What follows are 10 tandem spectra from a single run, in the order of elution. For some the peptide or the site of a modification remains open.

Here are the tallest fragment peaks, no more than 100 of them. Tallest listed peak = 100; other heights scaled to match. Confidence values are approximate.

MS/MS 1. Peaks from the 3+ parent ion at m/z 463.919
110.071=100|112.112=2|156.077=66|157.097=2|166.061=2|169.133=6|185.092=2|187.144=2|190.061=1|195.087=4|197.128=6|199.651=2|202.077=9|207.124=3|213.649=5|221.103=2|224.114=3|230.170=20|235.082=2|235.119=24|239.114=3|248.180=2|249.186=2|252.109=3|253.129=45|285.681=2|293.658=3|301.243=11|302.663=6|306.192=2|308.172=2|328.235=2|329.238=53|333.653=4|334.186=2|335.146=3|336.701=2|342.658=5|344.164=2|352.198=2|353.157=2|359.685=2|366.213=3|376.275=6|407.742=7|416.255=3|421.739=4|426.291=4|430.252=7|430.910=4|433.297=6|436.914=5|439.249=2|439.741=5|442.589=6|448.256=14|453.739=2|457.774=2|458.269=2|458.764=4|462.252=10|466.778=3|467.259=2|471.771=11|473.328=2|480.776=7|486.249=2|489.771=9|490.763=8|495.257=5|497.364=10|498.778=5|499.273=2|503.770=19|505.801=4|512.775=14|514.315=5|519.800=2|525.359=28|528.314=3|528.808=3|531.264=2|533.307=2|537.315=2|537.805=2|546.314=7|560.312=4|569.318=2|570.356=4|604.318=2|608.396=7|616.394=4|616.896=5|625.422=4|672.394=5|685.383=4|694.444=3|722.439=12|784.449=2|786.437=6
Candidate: [TMT6plex]-VPVM[Oxidation]NHTIPH
Confidence in the match: 90%
Modifications: a TMT 6/10/11-plex tag on the N-terminus and oxidation on M4
Theoretical neutral mass: 1388.7437 Da
Precursor neutral mass: 1388.735 Da
Marked peaks:
110.071: Imm-H
156.077: y1+
329.238: b1+
253.129: y2+
525.359: b3+
235.119: y2-H2O+
230.170: cleaved tag
503.770: b7-H2O++
512.775: b7++
722.439: b5-CH4SO+
301.243: a1+
497.364: a3+
462.252: b6++
608.396: b4-CH4SO+
169.133: int(PV-CO)
442.589: precursor-CH4SO+++
302.663: y5++
786.437: b5+
197.128: int(PV)
672.394: b4+
426.291: b2+
560.312: b8-H2O++
239.114: int(HT)
252.109: int(NH)
293.658: y5-H2O++
335.146: int(NHT-H2O)
224.114: int(NH-CO)
366.213: y3+
334.186: int(HTI-H2O)
353.157: int(NHT)
531.264: y9++
467.259: y4+
569.318: b8++
604.318: y5+
453.739: b6-NH3++
359.685: y6++
352.198: int(HTI)
344.164: int(PVM[Oxidation])
221.103: int(HT-H2O)

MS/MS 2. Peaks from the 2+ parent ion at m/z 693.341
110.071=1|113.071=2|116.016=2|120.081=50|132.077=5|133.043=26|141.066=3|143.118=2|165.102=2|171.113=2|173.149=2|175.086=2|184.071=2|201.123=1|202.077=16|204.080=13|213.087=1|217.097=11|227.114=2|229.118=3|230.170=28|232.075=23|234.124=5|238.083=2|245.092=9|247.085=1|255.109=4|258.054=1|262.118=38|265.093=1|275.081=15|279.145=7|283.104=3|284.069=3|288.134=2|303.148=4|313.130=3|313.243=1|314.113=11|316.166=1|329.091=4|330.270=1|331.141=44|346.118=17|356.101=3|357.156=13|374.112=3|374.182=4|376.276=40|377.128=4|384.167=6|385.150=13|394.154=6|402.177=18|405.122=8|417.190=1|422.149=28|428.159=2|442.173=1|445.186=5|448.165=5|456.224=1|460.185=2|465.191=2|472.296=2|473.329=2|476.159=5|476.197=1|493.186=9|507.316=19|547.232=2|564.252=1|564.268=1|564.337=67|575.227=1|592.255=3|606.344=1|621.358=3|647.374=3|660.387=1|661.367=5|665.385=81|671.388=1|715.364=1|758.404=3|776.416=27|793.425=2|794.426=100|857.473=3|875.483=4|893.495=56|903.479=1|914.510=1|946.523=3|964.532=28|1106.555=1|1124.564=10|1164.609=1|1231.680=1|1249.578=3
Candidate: FNC[Carbamidomethyl]AVETGMK[TMT6plex]
Confidence in the match: 99%
Modifications: carbamidomethylation on C3 and a TMT 6/10/11-plex tag on K10
Theoretical neutral mass: 1384.6682 Da
Precursor neutral mass: 1384.667 Da
Marked peaks:
794.426: y5+
665.385: y4+
564.337: y3+
893.495: y6+
120.081: Imm-F
331.141: int(C[Carbamidomethyl]AV)
376.276: y1+
262.118: b2+
422.149: b3+
964.532: y7+
230.170: cleaved tag
776.416: y5-H2O+
133.043: Imm-C(cam)
232.075: int(C[Carbamidomethyl]A)
507.316: y2+
346.118: int(NC[Carbamidomethyl]A)
275.081: int(NC[Carbamidomethyl])
204.080: int(C[Carbamidomethyl]A-CO)
1124.564: y8+
245.092: b2-NH3+
493.186: b4+
405.122: b3-NH3+
394.154: a3+
234.124: a2+
445.186: int(NC[Carbamidomethyl]AV)
476.159: b4-NH3+
875.483: y6-H2O+
647.374: y4-H2O+
946.523: y7-H2O+
592.255: b5+
229.118: int(VE)
143.118: int(AV-CO)
171.113: int(AV)
465.191: a4+
460.185: int(C[Carbamidomethyl]AVE)
247.085: int(NC[Carbamidomethyl]-CO)
575.227: b5-NH3+
201.123: int(VE-CO)
1106.555: y8-H2O+

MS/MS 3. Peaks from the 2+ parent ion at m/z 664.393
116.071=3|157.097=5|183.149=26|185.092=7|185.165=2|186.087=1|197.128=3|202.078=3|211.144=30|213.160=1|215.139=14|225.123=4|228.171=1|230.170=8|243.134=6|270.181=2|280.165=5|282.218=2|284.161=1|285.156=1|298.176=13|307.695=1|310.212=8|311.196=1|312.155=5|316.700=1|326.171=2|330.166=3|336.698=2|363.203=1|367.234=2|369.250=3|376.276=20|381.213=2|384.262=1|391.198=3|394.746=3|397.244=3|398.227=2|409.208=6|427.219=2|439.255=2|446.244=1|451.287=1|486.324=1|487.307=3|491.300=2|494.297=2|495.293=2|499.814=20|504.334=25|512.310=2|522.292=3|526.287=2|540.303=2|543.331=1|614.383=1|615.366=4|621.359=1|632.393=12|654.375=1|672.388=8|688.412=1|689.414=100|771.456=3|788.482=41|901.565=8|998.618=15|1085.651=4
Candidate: ELSPLVGQQK[TMT6plex]
Confidence in the match: 99%
Modifications: a TMT 6/10/11-plex tag on K10
Theoretical neutral mass: 1326.7710 Da
Precursor neutral mass: 1326.771 Da
Marked peaks:
689.414: y4+
788.482: y5+
211.144: int(PL)
183.149: int(PL-CO)
504.334: y2+
499.814: y7++
376.276: y1+
998.618: y7+
215.139: a2+
298.176: int(LSP)
632.393: y3+
901.565: y6+
230.170: cleaved tag
310.212: int(PLV)
672.388: y4-NH3+
185.092: int(SP)
243.134: b2+
409.208: b4-H2O+
312.155: b3-H2O+
280.165: int(LSP-H2O)
157.097: int(VG)
1085.651: y8+
615.366: y3-NH3+
225.123: b2-H2O+
397.244: int(SPLV)
487.307: y2-NH3+
330.166: b3+
394.746: y5++
522.292: b5-H2O+
771.456: y5-NH3+
185.165: int(LV-CO)
367.234: int(PLVG)
540.303: b5+
427.219: b4+
512.310: a5+
270.181: int(LVG)
495.293: int(PLVGQ)
491.300: y7-NH3++
186.087: int(GQ)
614.383: y3-H2O+
285.156: int(VGQ)
451.287: y6++
486.324: y2-H2O+
543.331: y8++
621.359: b6-H2O+
213.160: int(LV)

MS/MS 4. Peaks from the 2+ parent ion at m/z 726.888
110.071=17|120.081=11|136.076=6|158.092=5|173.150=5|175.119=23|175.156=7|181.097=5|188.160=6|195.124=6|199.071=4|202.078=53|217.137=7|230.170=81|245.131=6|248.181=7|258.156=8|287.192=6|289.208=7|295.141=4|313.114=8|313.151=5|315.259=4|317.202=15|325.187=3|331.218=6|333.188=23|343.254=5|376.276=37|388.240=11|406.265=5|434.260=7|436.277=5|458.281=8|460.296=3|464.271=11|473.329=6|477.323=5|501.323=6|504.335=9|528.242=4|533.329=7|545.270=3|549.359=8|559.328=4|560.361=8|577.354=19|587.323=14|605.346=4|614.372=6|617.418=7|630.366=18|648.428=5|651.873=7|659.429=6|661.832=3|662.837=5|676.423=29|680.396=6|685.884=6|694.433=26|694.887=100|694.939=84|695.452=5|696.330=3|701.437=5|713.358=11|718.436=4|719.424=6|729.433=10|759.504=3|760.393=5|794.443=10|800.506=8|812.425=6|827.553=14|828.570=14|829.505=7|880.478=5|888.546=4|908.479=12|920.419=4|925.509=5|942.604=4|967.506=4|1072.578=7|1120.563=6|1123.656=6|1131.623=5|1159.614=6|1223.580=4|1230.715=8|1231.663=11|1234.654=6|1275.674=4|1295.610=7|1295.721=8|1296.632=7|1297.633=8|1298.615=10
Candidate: [TMT6plex]-GFVFNNPN[Deamidated]ASR
Confidence in the match: 70%
Other possibilities: anything else (30%)
Precursor neutral mass: 1451.761 Da
Marked peaks:
230.170: cleaved tag
175.119: y1+
333.188: y3+
908.479: b6+
120.081: Imm-F
794.443: b5+
434.260: b2+
533.329: b3+
680.396: b4+
1120.563: b8+
287.192: b1+
406.265: a2+
158.092: y1-NH3+
920.419: y8+
528.242: y5-NH3+
545.270: y5+

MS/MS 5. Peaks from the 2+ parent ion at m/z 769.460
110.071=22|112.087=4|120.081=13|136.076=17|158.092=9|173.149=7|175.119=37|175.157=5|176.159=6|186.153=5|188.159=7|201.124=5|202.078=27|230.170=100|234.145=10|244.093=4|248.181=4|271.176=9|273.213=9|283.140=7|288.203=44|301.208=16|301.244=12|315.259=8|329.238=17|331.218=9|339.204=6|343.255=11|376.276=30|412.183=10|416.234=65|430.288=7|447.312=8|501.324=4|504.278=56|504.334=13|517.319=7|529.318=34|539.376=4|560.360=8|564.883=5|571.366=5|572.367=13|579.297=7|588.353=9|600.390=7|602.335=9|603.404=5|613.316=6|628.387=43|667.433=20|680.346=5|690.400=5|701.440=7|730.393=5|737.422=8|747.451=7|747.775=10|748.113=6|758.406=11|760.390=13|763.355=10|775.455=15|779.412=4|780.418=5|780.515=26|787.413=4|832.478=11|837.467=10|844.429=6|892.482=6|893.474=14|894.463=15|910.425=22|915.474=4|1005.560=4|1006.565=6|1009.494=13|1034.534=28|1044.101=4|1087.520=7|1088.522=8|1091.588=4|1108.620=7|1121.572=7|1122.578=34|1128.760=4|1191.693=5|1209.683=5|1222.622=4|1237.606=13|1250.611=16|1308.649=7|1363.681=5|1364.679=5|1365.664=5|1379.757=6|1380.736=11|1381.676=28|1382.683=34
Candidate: [TMT6plex]-TVSAIFNEAK[TMT6plex]
Confidence in the match: 80%
Other possibilities: anything else (20%)
Precursor neutral mass: 1536.905 Da
Marked peaks:
230.170: cleaved tag
376.276: y1+
120.081: Imm-F
837.467: y5+
588.353: b4+
331.218: b1+
447.312: y2+
560.360: a4+
1108.620: y8+
701.440: b5+
517.319: b3+
430.288: b2+
690.400: y4+
1091.588: b8+

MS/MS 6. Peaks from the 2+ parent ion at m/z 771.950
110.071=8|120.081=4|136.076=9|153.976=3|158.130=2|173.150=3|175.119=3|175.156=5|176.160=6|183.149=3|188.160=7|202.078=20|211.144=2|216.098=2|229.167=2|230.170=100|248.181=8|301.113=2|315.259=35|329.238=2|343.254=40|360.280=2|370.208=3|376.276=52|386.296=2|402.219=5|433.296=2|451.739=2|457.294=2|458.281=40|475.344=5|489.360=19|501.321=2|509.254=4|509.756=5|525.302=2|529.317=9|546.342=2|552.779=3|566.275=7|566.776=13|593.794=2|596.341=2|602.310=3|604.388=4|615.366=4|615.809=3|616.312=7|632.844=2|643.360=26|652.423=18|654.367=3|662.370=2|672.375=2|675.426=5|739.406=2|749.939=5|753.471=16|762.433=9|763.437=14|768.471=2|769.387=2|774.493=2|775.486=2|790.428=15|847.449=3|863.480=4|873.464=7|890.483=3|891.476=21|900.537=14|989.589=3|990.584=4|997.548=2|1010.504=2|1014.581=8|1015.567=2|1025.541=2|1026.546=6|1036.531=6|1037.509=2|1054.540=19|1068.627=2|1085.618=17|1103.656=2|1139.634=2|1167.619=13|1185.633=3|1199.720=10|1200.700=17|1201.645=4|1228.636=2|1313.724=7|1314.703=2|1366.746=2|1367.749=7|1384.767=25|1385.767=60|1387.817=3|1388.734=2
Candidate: [TMT6plex]-IN[Deamidated]ANFTYIK[TMT6plex]
Confidence in the match: 99%
Modifications: a TMT 6/10/11-plex tag on the N-terminus, deamidation on N2 and a TMT 6/10/11-plex tag on K9
Theoretical neutral mass: 1541.8859 Da
Precursor neutral mass: 1541.885 Da
Marked peaks:
230.170: cleaved tag
376.276: y1+
343.254: b1+
458.281: b2+
315.259: a1+
643.360: b4+
891.476: b6+
1054.540: b7+
489.360: y2+
652.423: y3+
1085.618: y7+
753.471: y4+
790.428: b5+
763.437: precursor-NH3++
900.537: y5+
1167.619: b8+
136.076: Imm-Y
529.317: b3+
762.433: a5+
1014.581: y6+
873.464: b6-H2O+
1036.531: b7-H2O+
1026.546: a7+
120.081: Imm-F
615.366: a4+
863.480: a6+
1139.634: a8+
501.321: a3+
1037.509: b7-NH3+
301.113: int(N[Deamidated]AN)
997.548: y6-NH3+

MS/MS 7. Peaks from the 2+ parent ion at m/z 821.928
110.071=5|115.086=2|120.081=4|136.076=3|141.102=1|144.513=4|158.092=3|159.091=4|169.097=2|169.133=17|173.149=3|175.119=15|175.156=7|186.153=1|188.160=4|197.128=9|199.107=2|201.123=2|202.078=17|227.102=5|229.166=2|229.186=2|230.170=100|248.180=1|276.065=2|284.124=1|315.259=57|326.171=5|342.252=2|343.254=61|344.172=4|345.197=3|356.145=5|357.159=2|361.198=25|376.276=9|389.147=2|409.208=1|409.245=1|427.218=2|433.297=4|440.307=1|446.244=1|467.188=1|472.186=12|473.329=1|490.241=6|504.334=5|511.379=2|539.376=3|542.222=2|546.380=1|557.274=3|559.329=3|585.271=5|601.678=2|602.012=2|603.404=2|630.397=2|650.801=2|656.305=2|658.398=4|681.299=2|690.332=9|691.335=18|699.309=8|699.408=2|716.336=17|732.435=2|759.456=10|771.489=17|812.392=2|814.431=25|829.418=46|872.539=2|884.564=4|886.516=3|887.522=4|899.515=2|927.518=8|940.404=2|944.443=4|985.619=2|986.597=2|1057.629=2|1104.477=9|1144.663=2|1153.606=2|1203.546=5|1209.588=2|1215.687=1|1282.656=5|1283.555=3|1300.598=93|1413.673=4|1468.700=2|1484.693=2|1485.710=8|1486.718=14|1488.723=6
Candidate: [TMT6plex]-IPVC[Carbamidomethyl]DIPEEWR
Confidence in the match: 99%
Modifications: a TMT 6/10/11-plex tag on the N-terminus and carbamidomethylation on C4
Theoretical neutral mass: 1641.8388 Da
Precursor neutral mass: 1641.841 Da
Marked peaks:
230.170: cleaved tag
1300.598: y10+
343.254: b1+
315.259: a1+
829.418: y6+
361.198: y2+
814.431: b5+
716.336: y5+
169.133: int(PV-CO)
175.119: y1+
472.186: int(PVC[Carbamidomethyl]D)
197.128: int(PV)
1104.477: y8+
927.518: b6+
699.309: y5-NH3+
490.241: y3+
356.145: int(PEE)
1203.546: y9+
227.102: int(PE)
326.171: int(DIP)
1282.656: b9+
585.271: int(PVC[Carbamidomethyl]DI)
944.443: y7+
344.172: y2-NH3+
159.091: Imm-W
158.092: y1-NH3+
539.376: b3+
199.107: int(PE-CO)
1153.606: b8+
357.159: int(PVC[Carbamidomethyl])
276.065: int(C[Carbamidomethyl]D)
899.515: a6+
812.392: y6-NH3+
650.801: y10++
699.408: b4+
389.147: int(C[Carbamidomethyl]DI)
542.222: int(PEEW)
511.379: a3+
440.307: b2+

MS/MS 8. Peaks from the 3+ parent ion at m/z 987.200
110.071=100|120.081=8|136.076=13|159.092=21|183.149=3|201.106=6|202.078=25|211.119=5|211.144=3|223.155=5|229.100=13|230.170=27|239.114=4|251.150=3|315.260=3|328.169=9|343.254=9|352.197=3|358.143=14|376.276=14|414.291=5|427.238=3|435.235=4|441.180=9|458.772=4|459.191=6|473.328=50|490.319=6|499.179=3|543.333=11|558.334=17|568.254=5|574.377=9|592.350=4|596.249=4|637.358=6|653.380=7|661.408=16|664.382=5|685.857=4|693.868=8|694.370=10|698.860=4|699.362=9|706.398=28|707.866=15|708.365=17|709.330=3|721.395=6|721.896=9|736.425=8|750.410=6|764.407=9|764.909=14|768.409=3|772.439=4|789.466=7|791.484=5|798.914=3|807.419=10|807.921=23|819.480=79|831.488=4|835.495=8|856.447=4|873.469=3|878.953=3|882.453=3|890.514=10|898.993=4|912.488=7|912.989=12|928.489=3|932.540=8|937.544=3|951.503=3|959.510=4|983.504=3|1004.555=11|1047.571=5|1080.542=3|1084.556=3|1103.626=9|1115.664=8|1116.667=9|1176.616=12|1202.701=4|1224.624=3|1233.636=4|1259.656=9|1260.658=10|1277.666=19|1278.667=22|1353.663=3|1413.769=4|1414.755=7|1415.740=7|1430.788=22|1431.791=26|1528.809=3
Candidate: [TMT6plex]-LAEYIPMETHLPMVVNTQSTPK[TMT6plex] picked at isotope +2
Confidence in the match: 99%
Modifications: a TMT 6/10/11-plex tag on the N-terminus and a TMT 6/10/11-plex tag on K22
Theoretical neutral mass: 2956.5808 Da
Source protein: Sigma-54-dependent Fis family transcriptional regulator (EU348_13635, A0A411DP93)
Precursor neutral mass: 2958.578 Da (M+2 peak)
Marked peaks:
110.071: Imm-H
819.480: b5+
473.328: y2+
706.398: b4+
230.170: cleaved tag
1431.791: y11+ 13C
1278.667: b9+ 13C
1430.788: y11+
1277.666: b9+
708.365: b10++ 13C
661.408: y4+
707.866: b10++
358.143: int(PME)
764.909: b11++ 13C
376.276: y1+
229.100: int(PM)
136.076: Imm-Y
1176.616: b8+
543.333: b3+
1004.555: y7+
1260.658: b9-H2O+ 13C
890.514: y6+
764.407: b11++
1259.656: b9-H2O+
574.377: y3+
343.254: b1+
328.169: int(PMV)
699.362: b10-H2O++ 13C
1103.626: y8+
789.466: y5+
459.191: int(PMET)
201.106: int(PM-CO)
211.119: int(TH-CO)
791.484: a5+
1047.571: b7+
223.155: int(HL-CO)
414.291: b2+
698.860: b10-H2O++
239.114: int(TH)
1202.701: y9+
1413.769: y11-NH3+
596.249: int(PMETH)
772.439: y12++
251.150: int(HL)
427.238: int(PMVV)
183.149: int(IP-CO)
315.260: a1+
211.144: int(IP)
709.330: int(PMETHL)
352.197: int(THL)

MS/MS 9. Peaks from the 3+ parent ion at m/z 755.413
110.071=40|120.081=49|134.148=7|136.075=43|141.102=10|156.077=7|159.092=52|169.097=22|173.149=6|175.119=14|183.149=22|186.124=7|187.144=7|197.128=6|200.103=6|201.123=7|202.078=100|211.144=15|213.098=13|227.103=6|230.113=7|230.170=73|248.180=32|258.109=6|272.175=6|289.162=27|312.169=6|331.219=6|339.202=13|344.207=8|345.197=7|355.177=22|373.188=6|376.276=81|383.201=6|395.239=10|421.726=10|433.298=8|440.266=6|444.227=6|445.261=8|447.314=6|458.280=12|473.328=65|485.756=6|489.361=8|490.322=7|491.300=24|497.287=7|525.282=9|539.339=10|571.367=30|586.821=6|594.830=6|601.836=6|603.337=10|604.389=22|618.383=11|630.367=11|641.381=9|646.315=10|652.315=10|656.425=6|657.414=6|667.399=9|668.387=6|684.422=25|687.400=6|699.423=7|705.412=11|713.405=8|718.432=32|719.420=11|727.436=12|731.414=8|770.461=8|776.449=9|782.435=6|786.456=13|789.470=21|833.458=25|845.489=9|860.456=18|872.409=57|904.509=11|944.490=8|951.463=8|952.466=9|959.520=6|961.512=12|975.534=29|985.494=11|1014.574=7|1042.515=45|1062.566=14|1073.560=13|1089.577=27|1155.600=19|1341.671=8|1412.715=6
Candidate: [TMT6plex]-DTLATEVNVLENFDPK[TMT6plex] picked at isotope +1
Confidence in the match: 99%
Modifications: a TMT 6/10/11-plex tag on the N-terminus and a TMT 6/10/11-plex tag on K16
Theoretical neutral mass: 2262.2149 Da
Precursor neutral mass: 2263.217 Da (M+1 peak)
Marked peaks:
376.276: y1+
230.170: cleaved tag
473.328: y2+
120.081: Imm-F
1155.600: b9-NH3+
860.456: b6+
1073.560: b8+
630.367: b4+
731.414: b5+
713.405: b5-H2O+
345.197: b1+
959.520: b7+

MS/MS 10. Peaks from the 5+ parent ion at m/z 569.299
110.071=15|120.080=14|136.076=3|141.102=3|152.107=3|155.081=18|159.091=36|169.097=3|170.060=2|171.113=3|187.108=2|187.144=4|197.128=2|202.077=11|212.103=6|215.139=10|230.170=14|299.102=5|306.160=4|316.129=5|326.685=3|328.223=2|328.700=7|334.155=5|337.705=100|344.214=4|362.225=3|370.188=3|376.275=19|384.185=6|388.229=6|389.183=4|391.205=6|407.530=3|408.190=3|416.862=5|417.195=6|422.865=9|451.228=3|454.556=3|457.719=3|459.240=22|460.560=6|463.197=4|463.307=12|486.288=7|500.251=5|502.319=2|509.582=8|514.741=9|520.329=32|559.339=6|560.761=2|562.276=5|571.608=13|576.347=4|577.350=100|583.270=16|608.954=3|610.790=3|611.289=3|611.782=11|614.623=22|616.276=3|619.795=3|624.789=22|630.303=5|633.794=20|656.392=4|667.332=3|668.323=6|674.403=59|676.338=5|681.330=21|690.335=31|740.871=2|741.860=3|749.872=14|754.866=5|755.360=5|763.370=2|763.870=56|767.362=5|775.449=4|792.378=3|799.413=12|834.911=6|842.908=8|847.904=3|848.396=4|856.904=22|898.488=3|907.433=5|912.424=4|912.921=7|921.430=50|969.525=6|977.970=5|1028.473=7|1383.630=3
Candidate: [TMT6plex]-NN[Deamidated]GGGHFNHTLFWEILTPGGSK[TMT6plex]
Confidence in the match: 98%
Modifications: a TMT 6/10/11-plex tag on the N-terminus, deamidation on N2 and a TMT 6/10/11-plex tag on K22
Theoretical neutral mass: 2841.4604 Da
Precursor neutral mass: 2841.459 Da
Marked peaks:
337.705: y5++
577.350: y4+
674.403: y5+
763.870: b12++
921.430: b14++
159.091: Imm-W
520.329: y3+
690.335: b11++
856.904: b13++
459.240: b2+
614.623: b14+++
624.789: b10-H2O++
681.330: b11-H2O++
633.794: b10++
376.275: y1+
155.081: int(PG)
583.270: b9++
110.071: Imm-H
120.080: Imm-F
230.170: cleaved tag
571.608: b13+++
463.307: y2+
215.139: int(TL)
514.741: b8++
422.865: b10+++
509.582: b12+++
912.921: b14-NH3++
1028.473: b8+
328.700: y5-H2O++
384.185: b6++
212.103: int(PGG)
559.339: y4-H2O+
460.560: b11+++
388.229: y6++
316.129: int(WE)
334.155: int(FW)
755.360: b12-NH3++
754.866: b12-H2O++
630.303: b5+
767.362: b6+
977.970: b15++
463.197: int(FWE)
912.424: b14-H2O++
848.396: b13-NH3++
344.214: b1+
775.449: y6+
389.183: b9+++
656.392: y5-H2O+
306.160: int(FW-CO)
187.144: int(TL-CO)
457.719: b7++
847.904: b13-H2O++
197.128: int(TL-H2O)
328.223: int(ILT)
502.319: y3-H2O+

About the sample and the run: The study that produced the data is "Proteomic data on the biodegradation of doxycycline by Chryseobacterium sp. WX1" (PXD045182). Species of origin: Chryseobacterium sp. P567. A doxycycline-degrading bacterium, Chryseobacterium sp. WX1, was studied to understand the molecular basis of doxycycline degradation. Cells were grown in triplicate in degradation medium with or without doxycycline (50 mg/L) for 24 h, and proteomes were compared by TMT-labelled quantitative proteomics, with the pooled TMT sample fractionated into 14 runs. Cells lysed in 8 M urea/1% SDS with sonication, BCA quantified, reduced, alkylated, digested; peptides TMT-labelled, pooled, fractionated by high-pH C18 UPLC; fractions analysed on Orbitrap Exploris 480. Sample conditions: strain: WX1; material: cells; time: 24 h; medium: doxycycline degradation medium. Digested with trypsin. Setup: Orbitrap Exploris 480, HCD.